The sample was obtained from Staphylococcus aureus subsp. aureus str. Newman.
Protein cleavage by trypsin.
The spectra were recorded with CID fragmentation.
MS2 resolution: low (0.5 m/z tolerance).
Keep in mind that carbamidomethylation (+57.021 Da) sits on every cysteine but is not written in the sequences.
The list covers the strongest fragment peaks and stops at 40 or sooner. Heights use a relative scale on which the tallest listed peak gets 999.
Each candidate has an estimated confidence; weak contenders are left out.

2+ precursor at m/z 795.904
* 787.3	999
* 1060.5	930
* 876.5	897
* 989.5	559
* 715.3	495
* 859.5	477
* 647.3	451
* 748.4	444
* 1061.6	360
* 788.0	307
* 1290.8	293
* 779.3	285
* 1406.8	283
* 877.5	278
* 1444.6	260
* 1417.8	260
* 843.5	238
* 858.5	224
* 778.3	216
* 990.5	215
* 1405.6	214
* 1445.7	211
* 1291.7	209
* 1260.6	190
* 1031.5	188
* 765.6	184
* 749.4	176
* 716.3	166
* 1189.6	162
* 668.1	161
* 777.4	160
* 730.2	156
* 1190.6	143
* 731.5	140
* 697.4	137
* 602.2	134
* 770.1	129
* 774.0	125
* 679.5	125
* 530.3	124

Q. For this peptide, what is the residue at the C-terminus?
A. The residue is lysine (K).

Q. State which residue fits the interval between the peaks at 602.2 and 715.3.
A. A difference of 113.1 is observed; it matches leucine or isoleucine (L/I), residue mass 113.1.

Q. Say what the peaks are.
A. 787.3 is precursor-18(2+), 1060.5 is y10, 876.5 is y8, 989.5 is y9, 715.3 is b7, 647.3 is y6, 748.4 is y7, 1061.6 is y10 13C, 1290.8 is y12, 877.5 is y8 13C, 1444.6 is b14, 843.5 is b8, 858.5 is y8-18, 990.5 is y9 13C, 1405.6 is y13, 1445.7 is b14 13C, 1291.7 is y12 13C, 1260.6 is b12, 1031.5 is b10, 749.4 is y7 13C, 716.3 is b7 13C, 1189.6 is y11, 1190.6 is y11 13C, 697.4 is b7-18, 602.2 is b6

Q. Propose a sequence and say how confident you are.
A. {"GKDTEAIQTSNDALK": "99%"}

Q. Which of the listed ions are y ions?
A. y6, y7, y8, y9, y10, y11, y12 and y13.

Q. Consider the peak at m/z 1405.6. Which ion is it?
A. m/z 1405.6 = y13; the last 13 residues (DTEAIQTSNDALK), charge 1+.

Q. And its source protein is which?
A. Probable CtpA-like serine protease (ctpA, A0A0H3K841), residues 298 to 312.